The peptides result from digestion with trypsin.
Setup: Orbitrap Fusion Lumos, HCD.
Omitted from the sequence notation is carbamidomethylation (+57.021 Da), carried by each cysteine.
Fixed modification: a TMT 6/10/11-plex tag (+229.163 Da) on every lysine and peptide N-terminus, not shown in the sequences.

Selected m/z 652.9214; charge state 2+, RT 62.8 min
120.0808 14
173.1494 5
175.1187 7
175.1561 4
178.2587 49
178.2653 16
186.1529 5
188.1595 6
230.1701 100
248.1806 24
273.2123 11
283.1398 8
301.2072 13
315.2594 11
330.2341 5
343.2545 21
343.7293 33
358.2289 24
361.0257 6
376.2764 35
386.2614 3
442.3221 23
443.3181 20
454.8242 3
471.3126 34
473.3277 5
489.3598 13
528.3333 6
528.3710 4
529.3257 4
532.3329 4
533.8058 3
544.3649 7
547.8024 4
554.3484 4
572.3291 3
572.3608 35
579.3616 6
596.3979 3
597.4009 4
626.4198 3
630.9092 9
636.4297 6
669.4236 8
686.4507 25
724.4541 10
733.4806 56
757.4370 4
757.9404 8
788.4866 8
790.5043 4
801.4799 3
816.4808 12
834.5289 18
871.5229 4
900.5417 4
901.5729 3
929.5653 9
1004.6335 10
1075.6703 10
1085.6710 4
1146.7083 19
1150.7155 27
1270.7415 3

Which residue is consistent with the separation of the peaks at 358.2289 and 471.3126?
Peak-to-peak difference 113.0837; matches leucine or isoleucine (L/I), residue mass 113.0841.

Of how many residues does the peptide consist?
8 residues long.

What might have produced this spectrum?
- AGITPFLK: 99%

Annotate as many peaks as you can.
376.2764 is y1 | 489.3598 is y2 | 636.4297 is y3 | 733.4806 is y4 | 834.5289 is y5 | 1004.6335 is y7 | 301.2072 is b1 | 358.2289 is b2 | 471.3126 is b3 | 572.3608 is b4 | 816.4808 is b6 | 929.5653 is b7 | 554.3484 is b4-H2O | 273.2123 is a1 | 330.2341 is a2 | 443.3181 is a3 | 544.3649 is a4 | 788.4866 is a6 | 901.5729 is a7 | 120.0808 is F immonium | 230.1701 is whole tag

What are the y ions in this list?
y1, y2, y3, y4, y5 and y7.

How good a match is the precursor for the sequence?
theoretical_mz=652.9208; error=+1.0 ppm.